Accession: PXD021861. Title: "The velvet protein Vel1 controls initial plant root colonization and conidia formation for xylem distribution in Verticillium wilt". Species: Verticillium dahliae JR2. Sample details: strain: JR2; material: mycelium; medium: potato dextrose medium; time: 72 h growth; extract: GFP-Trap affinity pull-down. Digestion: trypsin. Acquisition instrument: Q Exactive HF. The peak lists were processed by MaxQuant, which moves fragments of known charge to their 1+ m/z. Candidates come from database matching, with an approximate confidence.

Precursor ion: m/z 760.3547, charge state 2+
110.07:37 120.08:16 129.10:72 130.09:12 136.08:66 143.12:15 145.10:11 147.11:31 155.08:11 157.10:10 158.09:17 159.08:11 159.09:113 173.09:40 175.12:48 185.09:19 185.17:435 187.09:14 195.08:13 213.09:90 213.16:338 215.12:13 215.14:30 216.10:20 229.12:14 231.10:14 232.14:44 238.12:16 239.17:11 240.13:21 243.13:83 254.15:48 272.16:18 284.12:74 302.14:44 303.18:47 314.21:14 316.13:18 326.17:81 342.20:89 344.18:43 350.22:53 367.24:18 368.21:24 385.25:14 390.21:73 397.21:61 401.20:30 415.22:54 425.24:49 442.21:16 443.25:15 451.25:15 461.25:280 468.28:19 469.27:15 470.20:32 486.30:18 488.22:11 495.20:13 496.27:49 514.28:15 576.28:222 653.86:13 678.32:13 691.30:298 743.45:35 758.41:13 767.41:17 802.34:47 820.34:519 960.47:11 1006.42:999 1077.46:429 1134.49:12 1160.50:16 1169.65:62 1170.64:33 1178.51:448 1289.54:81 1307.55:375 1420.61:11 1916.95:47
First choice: VLETAWEDDASAGR
How sure: 99%
Monoisotopic mass: 1518.6951 Da
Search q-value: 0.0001
Precursor neutral mass: 1518.695 Da
Residues whose order the peaks leave open: V1-L2
Peak labels: 1006.42 y9, 820.34 y8, 1178.51 y11, 185.17 a2, 1077.46 y10, 1307.55 y12, 213.16 b2, 691.30 y7, 461.25 y5, 576.28 y6, 159.09 imm W, 213.09 int ET-H2O, 342.20 b3, 243.13 int LE, 326.17 int LET-H2O, 1289.54 y12-H2O, 284.12 int ETA-H2O, 390.21 y4, 415.22 int LETA, 425.24 b4-H2O, 496.27 b5-H2O, 175.12 y1, 802.34 y8-H2O, 303.18 y3, 232.14 y2, 302.14 int ETA, 344.18 int LET, 173.09 int TA, 215.14 int LE-CO, 216.10 int SAG, 316.13 int WE, 158.09 y1-NH3, 1160.50 y11-H2O, 443.25 b4, 314.21 a3, 231.10 int ET, 215.12 y2-NH3, 495.20 y9-NH3(2+), 488.22 int ETAW, 155.08 int TA-H2O, 145.10 int TA-CO, 159.08 int AS